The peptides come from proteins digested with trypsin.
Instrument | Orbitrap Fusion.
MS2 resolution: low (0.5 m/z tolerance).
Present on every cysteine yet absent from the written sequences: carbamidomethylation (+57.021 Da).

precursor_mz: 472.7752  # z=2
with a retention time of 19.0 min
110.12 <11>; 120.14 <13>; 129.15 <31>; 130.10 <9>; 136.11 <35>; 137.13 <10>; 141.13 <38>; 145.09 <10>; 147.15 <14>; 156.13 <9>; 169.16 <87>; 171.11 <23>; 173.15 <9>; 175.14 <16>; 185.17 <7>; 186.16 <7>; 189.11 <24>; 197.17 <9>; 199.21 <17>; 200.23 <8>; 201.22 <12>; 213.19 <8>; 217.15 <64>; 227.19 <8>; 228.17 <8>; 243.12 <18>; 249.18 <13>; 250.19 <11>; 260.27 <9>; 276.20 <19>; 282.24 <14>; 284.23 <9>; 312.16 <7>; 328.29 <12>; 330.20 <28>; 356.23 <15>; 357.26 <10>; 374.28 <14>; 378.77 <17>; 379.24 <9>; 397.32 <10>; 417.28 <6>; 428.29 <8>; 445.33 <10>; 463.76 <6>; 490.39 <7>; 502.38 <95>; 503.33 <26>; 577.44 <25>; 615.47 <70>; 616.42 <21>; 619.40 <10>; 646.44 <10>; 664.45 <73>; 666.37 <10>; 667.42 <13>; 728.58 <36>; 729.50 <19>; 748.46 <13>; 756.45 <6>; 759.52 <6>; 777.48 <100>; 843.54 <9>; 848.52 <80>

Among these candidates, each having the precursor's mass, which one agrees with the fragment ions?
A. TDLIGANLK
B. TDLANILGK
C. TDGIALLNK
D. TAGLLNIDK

A, sequence TDLIGANLK.

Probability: 0.99
Peak identities: 129.15: y1-18 | 147.15: y1 | 189.11: a2 | 199.21: b2-18 | 217.15: b2 | 260.27: y2 | 312.16: b3-18 | 330.20: b3 | 374.28: y3 | 428.29: y4-17 | 445.33: y4 | 463.76: prec-18^2+ | 502.38: y5 | 503.33: y5 iso1 | 615.47: y6 | 616.42: y6 iso1 | 667.42: b7-18 | 728.58: y7 | 729.50: y7 iso1 | 843.54: y8